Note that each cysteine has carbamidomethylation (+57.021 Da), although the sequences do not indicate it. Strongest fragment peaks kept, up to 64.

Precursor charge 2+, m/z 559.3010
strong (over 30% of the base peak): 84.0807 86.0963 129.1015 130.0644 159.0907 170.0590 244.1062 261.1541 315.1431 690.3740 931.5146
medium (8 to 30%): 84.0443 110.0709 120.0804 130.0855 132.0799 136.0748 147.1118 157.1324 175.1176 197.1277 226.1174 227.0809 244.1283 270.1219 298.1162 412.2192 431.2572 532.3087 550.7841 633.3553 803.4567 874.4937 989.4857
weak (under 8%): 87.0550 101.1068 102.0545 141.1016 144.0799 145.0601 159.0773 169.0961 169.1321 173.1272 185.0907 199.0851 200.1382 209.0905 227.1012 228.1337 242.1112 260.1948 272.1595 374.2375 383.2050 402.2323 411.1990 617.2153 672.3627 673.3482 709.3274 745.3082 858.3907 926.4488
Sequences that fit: {"WGALGTTGLNK": "99%"}
Mods: none
Chemical formula: C50H80N14O15
Calculated monoisotopic mass: 1116.5928 Da
Precursor error: -4.7 ppm
Explained intensity: 65%
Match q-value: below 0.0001
Observed mass: 1116.587 Da
Order taken from the database: none
Peak identities: y1 (147.11), y2 (261.15), y3 (374.24), y4 (431.26), y5 (532.31), y6 (633.36), y7 (690.37), y8 (803.46), y8^2 (402.23), y9 (874.49), y10 (931.51), b2 (244.11), b3 (315.14), y1-18 (129.10), y1-17 (130.09), y2-17 (244.13), y7-18 (672.36), y7-17 (673.35), prec-17^2 (550.78), int(GT) (159.08), int(LN-28) (200.14), int(LN) (228.13), int(LGT) (272.16), K-17 immonium (84.08), L/I immonium (86.10), N immonium (87.06), K immonium (101.11), W immonium (159.09)

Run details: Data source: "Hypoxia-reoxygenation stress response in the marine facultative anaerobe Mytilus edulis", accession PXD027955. organism=Mytilus edulis. Experimental condition: material: digestive gland mitochondria; extract: phosphoprotein enrichment; treatment: normoxic control. Proteins were proteolysed with trypsin. What were the spectra measured on? Q Exactive.